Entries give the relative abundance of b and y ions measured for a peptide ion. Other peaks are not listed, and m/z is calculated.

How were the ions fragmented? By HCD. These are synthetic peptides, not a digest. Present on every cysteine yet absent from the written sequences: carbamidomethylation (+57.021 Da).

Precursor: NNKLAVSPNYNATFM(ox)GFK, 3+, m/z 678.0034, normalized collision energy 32
147.113 / 44 y1+,
229.093 / 31 b2+,
294.181 / 10 y2+,
351.203 / 52 y3+,
357.188 / 24 b3+,
364.208 / 4 b7++,
412.735 / 11 b8++,
469.756 / 8 b9++,
470.272 / 38 b4+,
498.238 / 36 y4+,
541.309 / 56 b5+,
551.288 / 11 b10++,
604.774 / 3 y10++,
640.378 / 85 b6+,
645.307 / 83 y5+,
653.300 / 47 y11++,
696.816 / 6 y12++,
727.410 / 70 b7+,
746.350 / 93 y13++,
746.354 / 93 y6+,
817.391 / 100 y7+,
824.462 / 4 b8+,
931.434 / 91 y8+,
938.505 / 57 b9+,
943.449 / 4 b17++,
1094.498 / 33 y9+,
1101.569 / 5 b10+,
1208.541 / 17 y10+,
1305.593 / 7 y11+

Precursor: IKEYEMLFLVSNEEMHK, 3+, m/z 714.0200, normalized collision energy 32
147.113 / 21 y1+,
242.186 / 11 b2+,
284.172 / 20 y2+,
371.229 / 12 b3+,
394.174 / 2 y6++,
415.212 / 12 y3+,
437.690 / 10 y7++,
454.233 / 2 b7++,
487.224 / 12 y8++,
527.768 / 4 b8++,
543.766 / 4 y9++,
544.255 / 8 y4+,
584.310 / 3 b9++,
617.300 / 3 y10++,
663.335 / 3 b5+,
673.297 / 10 y5+,
739.363 / 3 y12++,
787.340 / 26 y6+,
794.375 / 19 b6+,
874.372 / 100 y7+,
885.415 / 7 y14++,
907.459 / 37 b7+,
949.937 / 9 y15++,
973.441 / 61 y8+,
1054.528 / 42 b8+,
1086.525 / 26 y9+,
1167.612 / 27 b9+,
1233.593 / 17 y10+

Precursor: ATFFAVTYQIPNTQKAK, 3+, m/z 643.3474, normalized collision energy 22
147.113 / 1 y1+,
173.092 / 19 b2+,
218.150 / 1 y2+,
320.160 / 5 b3+,
346.245 / 1 y3+,
393.727 / 5 y7++,
450.269 / 1 y8++,
467.229 / 6 b4+,
514.298 / 1 y9++,
538.266 / 4 b5+,
595.830 / 6 y10++,
637.334 / 34 b6+,
646.354 / 23 y11++,
695.888 / 38 y12++,
731.407 / 92 y13++,
786.447 / 14 y7+,
804.941 / 86 y14++,
878.475 / 100 y15++,
899.531 / 2 y8+,
928.999 / 4 y16++,
1027.589 / 2 y9+,
1029.504 / 1 b9+,
1190.653 / 1 y10+,
1291.700 / 1 y11+

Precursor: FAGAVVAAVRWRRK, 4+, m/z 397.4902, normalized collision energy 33
147.113 / 100 y1+,
219.113 / 27 b2+,
303.214 / 10 y2+,
381.240 / 11 y9+++,
414.263 / 31 y10+++,
437.942 / 18 y11+++,
456.949 / 64 y12+++,
480.628 / 14 y13+++,
521.823 / 53 y8++,
571.357 / 98 y9++,
620.891 / 59 y10++,
656.410 / 10 y11++,
684.920 / 26 y12++

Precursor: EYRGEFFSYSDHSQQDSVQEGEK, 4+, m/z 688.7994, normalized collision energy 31
147.113 / 18 y1+,
276.155 / 2 y2+,
295.643 / 3 y5++,
333.177 / 31 y3+,
391.677 / 2 b6++,
462.219 / 19 y4+,
465.211 / 4 b7++,
506.236 / 3 b4+,
590.278 / 38 y5+,
635.278 / 43 b5+,
686.310 / 23 y12++,
689.346 / 48 y6+,
743.824 / 8 y13++,
759.818 / 4 b12++,
764.326 / 36 b19+++,
776.378 / 39 y7+,
782.347 / 100 b6+,
787.340 / 59 y14++,
803.334 / 7 b13++,
867.363 / 14 b14++,
868.872 / 48 y15++,
869.362 / 39 b22+++,
891.405 / 28 y8+,
912.388 / 93 y16++,
929.415 / 32 b7+,
931.392 / 9 b15++,
985.922 / 11 y17++,
988.906 / 11 b16++,
1016.447 / 19 b8+,
1019.464 / 13 y9+,
1147.523 / 4 y10+,
1234.555 / 19 y11+

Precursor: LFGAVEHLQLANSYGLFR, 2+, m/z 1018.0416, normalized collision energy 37
175.119 / 32 y1+,
261.160 / 30 b2+,
318.181 / 82 b3+,
322.187 / 11 y2+,
389.218 / 26 b4+,
435.271 / 5 y3+,
488.287 / 6 b5+,
492.293 / 22 y4+,
617.329 / 9 b6+,
655.356 / 15 y5+,
709.881 / 11 y12++,
742.388 / 18 y6+,
754.388 / 34 b7+,
774.402 / 3 y13++,
823.936 / 4 y14++,
856.431 / 29 y7+,
867.472 / 16 b8+,
927.468 / 62 y8+,
961.500 / 4 y17++,
995.531 / 11 b9+,
1040.552 / 66 y9+,
1108.615 / 4 b10+,
1168.611 / 100 y10+,
1281.695 / 78 y11+,
1293.695 / 3 b12+,
1418.754 / 46 y12+,
1547.797 / 31 y13+,
1646.865 / 10 y14+,
1774.923 / 4 y16+

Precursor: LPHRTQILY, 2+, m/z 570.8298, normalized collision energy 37
182.081 / 27 y1+,
211.144 / 14 b2+,
295.165 / 18 y2+,
348.203 / 3 b3+,
367.209 / 100 b6++,
423.751 / 24 b7++,
465.761 / 3 y7++,
480.293 / 2 b8++,
504.304 / 5 b4+,
514.288 / 6 y8++,
605.352 / 6 b5+,
637.356 / 10 y5+,
733.410 / 90 b6+,
793.457 / 16 y6+,
846.494 / 40 b7+,
930.516 / 52 y7+,
959.578 / 6 b8+,
1027.568 / 26 y8+

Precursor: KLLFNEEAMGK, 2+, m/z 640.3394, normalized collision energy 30
147.113 / 14 y1+,
204.134 / 43 y2+,
242.186 / 17 b2+,
335.175 / 20 y3+,
355.270 / 16 b3+,
406.212 / 22 y4+,
437.737 / 1 b7++,
502.339 / 8 b4+,
519.750 / 1 y9++,
535.254 / 12 y5+,
576.292 / 1 y10++,
616.382 / 2 b5+,
664.297 / 9 y6+,
745.424 / 4 b6+,
778.340 / 31 y7+,
874.467 / 7 b7+,
925.408 / 64 y8+,
945.504 / 17 b8+,
1038.492 / 100 y9+,
1076.544 / 14 b9+,
1133.566 / 9 b10+,
1151.577 / 47 y10+

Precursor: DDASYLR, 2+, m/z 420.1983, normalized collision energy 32
175.119 / 35 y1+,
231.061 / 65 b2+,
288.203 / 21 y2+,
302.098 / 6 b3+,
389.130 / 1 b4+,
451.266 / 47 y3+,
538.298 / 100 y4+,
609.336 / 96 y5+,
724.362 / 7 y6+

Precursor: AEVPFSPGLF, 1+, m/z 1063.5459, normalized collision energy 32
166.086 / 5 y1+,
201.087 / 15 b2+,
279.170 / 17 y2+,
300.155 / 8 b3+,
336.192 / 5 y3+,
397.208 / 4 b4+,
433.245 / 100 y4+,
520.277 / 26 y5+,
544.277 / 2 b5+,
631.309 / 6 b6+,
667.345 / 1 y6+,
728.361 / 2 b7+,
764.398 / 17 y7+,
785.383 / 1 b8+,
863.466 / 3 y8+,
898.467 / 1 b9+

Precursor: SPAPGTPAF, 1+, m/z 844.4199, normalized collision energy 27
256.129 / 14 b3+,
334.176 / 41 y3+,
511.251 / 48 b6+,
589.298 / 100 y6+,
660.335 / 12 y7+,
679.341 / 11 b8+

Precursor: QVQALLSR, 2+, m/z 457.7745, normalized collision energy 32
175.119 / 27 y1+,
228.134 / 15 b2+,
244.663 / 1 y4++,
262.151 / 25 y2+,
344.211 / 2 y6++,
356.193 / 2 b3+,
375.235 / 47 y3+,
488.319 / 42 y4+,
559.356 / 80 y5+,
687.415 / 100 y6+,
786.483 / 8 y7+

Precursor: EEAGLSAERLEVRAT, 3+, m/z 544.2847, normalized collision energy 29
120.066 / 1 y1+,
191.103 / 1 y2+,
259.092 / 7 b2+,
330.130 / 1 b3+,
347.204 / 1 y3+,
387.151 / 1 b4+,
422.754 / 3 y7++,
446.272 / 5 y4+,
487.275 / 5 y8++,
522.793 / 19 y9++,
566.309 / 100 y10++,
575.315 / 1 y5+,
622.852 / 21 y11++,
651.362 / 58 y12++,
686.881 / 62 y13++,
688.399 / 1 y6+,
751.402 / 5 y14++,
756.394 / 1 b14++

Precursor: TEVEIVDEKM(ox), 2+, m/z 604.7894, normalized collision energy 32
166.053 / 27 y1+,
231.098 / 100 b2+,
294.148 / 26 y2+,
330.166 / 18 b3+,
423.191 / 22 y3+,
459.209 / 15 b4+,
538.218 / 28 y4+,
554.266 / 3 y9++,
572.293 / 4 b5+,
637.286 / 30 y5+,
750.370 / 23 y6+,
879.413 / 21 y7+,
978.481 / 17 y8+,
1043.526 / 4 b9+